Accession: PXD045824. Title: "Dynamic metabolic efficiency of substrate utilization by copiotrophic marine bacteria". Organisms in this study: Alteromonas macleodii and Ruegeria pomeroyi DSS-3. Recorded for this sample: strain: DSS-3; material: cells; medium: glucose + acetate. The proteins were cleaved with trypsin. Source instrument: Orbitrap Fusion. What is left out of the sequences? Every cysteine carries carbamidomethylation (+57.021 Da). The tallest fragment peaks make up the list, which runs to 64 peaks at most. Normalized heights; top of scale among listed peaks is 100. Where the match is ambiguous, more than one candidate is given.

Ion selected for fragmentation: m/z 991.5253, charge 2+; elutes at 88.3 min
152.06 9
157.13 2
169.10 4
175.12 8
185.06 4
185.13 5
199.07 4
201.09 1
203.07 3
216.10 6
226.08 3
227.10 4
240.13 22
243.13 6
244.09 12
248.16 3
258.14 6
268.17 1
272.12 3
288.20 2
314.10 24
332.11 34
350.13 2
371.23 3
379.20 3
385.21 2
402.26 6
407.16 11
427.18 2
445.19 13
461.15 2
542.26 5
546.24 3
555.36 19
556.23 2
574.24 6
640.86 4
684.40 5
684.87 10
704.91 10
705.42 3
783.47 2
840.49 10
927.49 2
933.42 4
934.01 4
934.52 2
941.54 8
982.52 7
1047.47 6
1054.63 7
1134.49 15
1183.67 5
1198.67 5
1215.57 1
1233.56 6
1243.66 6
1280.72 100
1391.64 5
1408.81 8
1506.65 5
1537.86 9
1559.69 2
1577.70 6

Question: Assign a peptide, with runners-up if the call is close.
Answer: DSEIEKPELTGVEPAVLR 0.99

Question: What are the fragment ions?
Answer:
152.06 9 unassigned
157.13 2 unassigned
169.10 4 int. PA
175.12 8 y(1)
185.06 4 b(2)-H2O
185.13 5 unassigned
199.07 4 unassigned
201.09 1 unassigned
203.07 3 b(2)
216.10 6 unassigned
226.08 3 unassigned
227.10 4 int. PE
240.13 22 int. EK-H2O
243.13 6 int. EI
244.09 12 unassigned
248.16 3 unassigned
258.14 6 int. EK
268.17 1 int. PAV
272.12 3 unassigned
288.20 2 y(2)
314.10 24 b(3)-H2O
332.11 34 b(3)
350.13 2 unassigned
371.23 3 int. IEK
379.20 3 unassigned
385.21 2 unassigned
402.26 6 unassigned
407.16 11 unassigned
427.18 2 b(4)-H2O
445.19 13 b(4)
461.15 2 unassigned
542.26 5 unassigned
546.24 3 a(5)
555.36 19 y(5)
556.23 2 b(5)-H2O
574.24 6 b(5)
640.86 4 y(12)++
684.40 5 y(6)
684.87 10 unassigned
704.91 10 y(13)++
705.42 3 unassigned
783.47 2 y(7)
840.49 10 y(8)
927.49 2 unassigned
933.42 4 unassigned
934.01 4 y(17)++
934.52 2 unassigned
941.54 8 y(9)
982.52 7 precursor-H2O++
1047.47 6 unassigned
1054.63 7 y(10)
1134.49 15 unassigned
1183.67 5 y(11)
1198.67 5 unassigned
1215.57 1 unassigned
1233.56 6 unassigned
1243.66 6 unassigned
1280.72 100 y(12)
1391.64 5 unassigned
1408.81 8 y(13)
1506.65 5 unassigned
1537.86 9 y(14)
1559.69 2 unassigned
1577.70 6 unassigned
Probably mixed in: NEYADGTVSGGPMYYMTK (2+, m/z 992.43): b(2) 244.09, y(2) 248.16, y(3) 379.20, b(3) 407.16, y(4) 542.26, y(7) 933.42, y(9) 1047.47, y(10) 1134.49, y(11) 1233.56, y(13) 1391.64, y(14) 1506.65, y(15) 1577.70